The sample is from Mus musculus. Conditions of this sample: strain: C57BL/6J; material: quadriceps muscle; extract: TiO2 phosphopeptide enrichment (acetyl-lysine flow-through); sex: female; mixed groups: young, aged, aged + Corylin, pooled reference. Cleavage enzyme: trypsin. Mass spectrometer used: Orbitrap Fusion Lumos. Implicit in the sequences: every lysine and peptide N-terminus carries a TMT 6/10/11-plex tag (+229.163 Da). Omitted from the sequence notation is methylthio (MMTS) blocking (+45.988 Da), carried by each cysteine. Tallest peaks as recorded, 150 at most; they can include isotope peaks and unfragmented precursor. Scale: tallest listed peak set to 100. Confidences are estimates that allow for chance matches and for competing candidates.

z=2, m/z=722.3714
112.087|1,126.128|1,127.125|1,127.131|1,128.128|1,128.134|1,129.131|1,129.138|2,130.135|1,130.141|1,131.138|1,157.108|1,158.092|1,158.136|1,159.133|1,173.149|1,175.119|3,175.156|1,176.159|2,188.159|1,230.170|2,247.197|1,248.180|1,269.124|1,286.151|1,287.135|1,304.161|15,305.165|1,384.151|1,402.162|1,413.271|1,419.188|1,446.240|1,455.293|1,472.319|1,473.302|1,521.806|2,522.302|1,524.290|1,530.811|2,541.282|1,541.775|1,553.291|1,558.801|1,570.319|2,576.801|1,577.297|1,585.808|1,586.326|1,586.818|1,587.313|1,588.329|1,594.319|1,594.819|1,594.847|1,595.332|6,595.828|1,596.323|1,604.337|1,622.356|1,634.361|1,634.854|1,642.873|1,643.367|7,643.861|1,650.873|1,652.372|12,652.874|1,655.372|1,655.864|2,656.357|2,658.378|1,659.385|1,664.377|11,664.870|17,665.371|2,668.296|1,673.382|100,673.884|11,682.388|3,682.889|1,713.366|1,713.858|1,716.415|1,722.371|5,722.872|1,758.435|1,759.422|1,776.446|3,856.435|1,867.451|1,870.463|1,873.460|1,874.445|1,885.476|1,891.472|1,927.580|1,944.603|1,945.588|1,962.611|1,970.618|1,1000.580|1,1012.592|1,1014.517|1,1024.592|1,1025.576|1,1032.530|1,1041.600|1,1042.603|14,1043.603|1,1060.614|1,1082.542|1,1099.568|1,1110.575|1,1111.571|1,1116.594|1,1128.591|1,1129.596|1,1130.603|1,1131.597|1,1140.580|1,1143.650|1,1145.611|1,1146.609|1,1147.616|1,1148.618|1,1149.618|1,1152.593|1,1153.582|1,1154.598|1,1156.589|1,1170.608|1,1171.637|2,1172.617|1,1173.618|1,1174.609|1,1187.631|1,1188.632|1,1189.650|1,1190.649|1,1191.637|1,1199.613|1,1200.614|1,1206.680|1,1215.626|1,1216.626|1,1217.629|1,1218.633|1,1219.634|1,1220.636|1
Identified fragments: y(1) 175.119 | y(2) 304.161 | y(3) 419.188 | y(4) 776.446 | y(5) 891.472 | y(5) 2+ 446.240 | y(6) 2+ 524.290 | b(3) 668.296 | b(5) 1140.580 | y(1)-H2O 157.108 | y(1)-NH3 158.092 | y(2)-H2O 286.151 | y(2)-NH3 287.135 | y(3)-NH3 402.162 | y(4)-H2O 758.435 | y(4)-NH3 759.422 | y(5)-H2O 873.460 | y(5)-NH3 874.445 | b(2)-H3PO4 455.293 | b(3)-H3PO4 570.319 | b(4)-H3PO4 927.580 | b(5)-H3PO4 1042.603 | b(5)-H3PO4 2+ 521.806 | b(6)-H3PO4 1171.637 | b(6)-H3PO4 2+ 586.326 | parent-H3PO4 2+ 673.382 | parent-H2O 2+ 713.366 | parent-NH3 2+ 713.858 | parent 2+ 722.371 | immonium R-NH3 112.087 | intact tag 230.170 | reporter 126.128 | reporter 127.125 | reporter 127.131 | reporter 128.128 | reporter 128.134 | reporter 129.131 | reporter 129.138 | reporter 130.135 | reporter 130.141 | reporter 131.138 | y(2) M+1 305.165 | parent-H3PO4 2+ M+1 673.884 | parent 2+ M+1 722.872 | b(5)-H3PO4 M+1 1043.603
Suggested sequence: S[Phospho]RDKDER
Confidence: 99%
Molecular formula: C50[13C]8H101N16[15N]2O22P; Calculated mass: 1442.7285 Da; Precursor mass error: -0.1 ppm; Backbone bonds with an ion: 6 of 6; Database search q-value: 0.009; Protein: U1 small nuclear ribonucleoprotein 70 kDa (Snrnp70, Q62376); Residues: 268-274; Protein's organism: Mus musculus; Residues the ladder does not order: none